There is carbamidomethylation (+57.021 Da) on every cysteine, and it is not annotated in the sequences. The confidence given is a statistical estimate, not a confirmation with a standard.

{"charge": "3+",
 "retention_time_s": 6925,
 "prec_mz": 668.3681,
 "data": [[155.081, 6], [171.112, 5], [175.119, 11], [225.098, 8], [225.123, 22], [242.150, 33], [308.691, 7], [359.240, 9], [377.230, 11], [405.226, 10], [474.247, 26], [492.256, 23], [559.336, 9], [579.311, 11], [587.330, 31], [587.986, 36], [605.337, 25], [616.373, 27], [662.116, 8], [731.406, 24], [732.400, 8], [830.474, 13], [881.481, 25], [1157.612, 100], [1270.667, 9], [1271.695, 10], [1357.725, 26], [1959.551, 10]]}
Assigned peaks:
ion	m/z
y1	175.119
y3	359.240
y5	616.373
y5 2+	308.691
y6	731.406
y7	830.474
y10	1157.612
y10 2+	579.311
y12	1357.725
y16 2+	881.481
y16 3+	587.986
b2	242.150
b2-NH3	225.123
internal PG	155.081
internal GL	171.112
internal HS	225.098
internal PGLH	405.226
internal PGLHS	492.256
internal PGLHSI	605.337
Top candidate: LQPGLHSIPTEVDKEIAR, 90%
Modified residues: none
Chemical formula: C88H147N25O28
Intensity explained: 77%
Bonds covered: 8 of 17
Stretches of unproven order: L1-Q2, P3-H6, S7-I8, P9-E11, K14-E15, I16-A17

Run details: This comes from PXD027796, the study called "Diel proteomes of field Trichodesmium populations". Recorded for this sample: organism: Trichodesmium; material: colonies of mixed morphology; setting: open ocean surface, subtropical Atlantic; extract: SDS protein extract, tryptic digest. Cleaved with trypsin. The peptides were measured on Q Exactive HF.